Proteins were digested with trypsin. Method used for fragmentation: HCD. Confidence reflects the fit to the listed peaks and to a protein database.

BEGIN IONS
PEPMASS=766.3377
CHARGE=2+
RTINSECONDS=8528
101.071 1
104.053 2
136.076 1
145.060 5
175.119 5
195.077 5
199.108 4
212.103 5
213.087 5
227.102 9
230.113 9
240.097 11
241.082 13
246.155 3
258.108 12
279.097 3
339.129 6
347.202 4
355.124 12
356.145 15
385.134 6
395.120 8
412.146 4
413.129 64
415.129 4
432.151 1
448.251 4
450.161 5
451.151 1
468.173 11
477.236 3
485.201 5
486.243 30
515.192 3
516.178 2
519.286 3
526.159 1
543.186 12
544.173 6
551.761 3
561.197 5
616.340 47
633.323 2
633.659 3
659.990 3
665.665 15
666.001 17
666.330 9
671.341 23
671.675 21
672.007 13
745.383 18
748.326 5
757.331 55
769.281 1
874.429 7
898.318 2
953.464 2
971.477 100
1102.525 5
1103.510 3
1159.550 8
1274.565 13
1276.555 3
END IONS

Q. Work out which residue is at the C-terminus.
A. Arginine, R.

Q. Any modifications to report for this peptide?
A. Yes, deamidation on N3.

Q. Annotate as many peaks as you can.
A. y1+ 175.119, y2+ 246.155, y3+ 347.202, y4+ 448.251, y5+ 519.286, y6+ 616.340, y7+ 745.383, y8+ 874.429, y9+ 971.477, y9++ 486.243, y10+ 1102.525, y10++ 551.761, y11+ 1159.550, y12+ 1274.565, b2+ 258.108, b5+ 561.197, y9-H2O+ 953.464, y9-H2O++ 477.236, b2-H2O+ 240.097, b2-NH3+ 241.082, b3-H2O+ 355.124, b4-H2O+ 412.146, b4-NH3+ 413.129, b5-H2O+ 543.186, b5-NH3+ 544.173, b7-H2O+ 769.281, b8-H2O+ 898.318, a1+ 101.071, a2+ 230.113, precursor-H2O++ 757.331, int. PE-CO 199.108, int. PE 227.102, int. PEE 356.145, Imm-M 104.053

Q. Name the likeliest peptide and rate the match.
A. QEN[Deamidated]GMPEEPATTAR
Confidence in the match: 99%

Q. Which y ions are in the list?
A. y1, y2, y3, y4, y5, y6, y7, y8, y9, y10, y11 and y12.

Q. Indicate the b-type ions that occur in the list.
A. b2 and b5.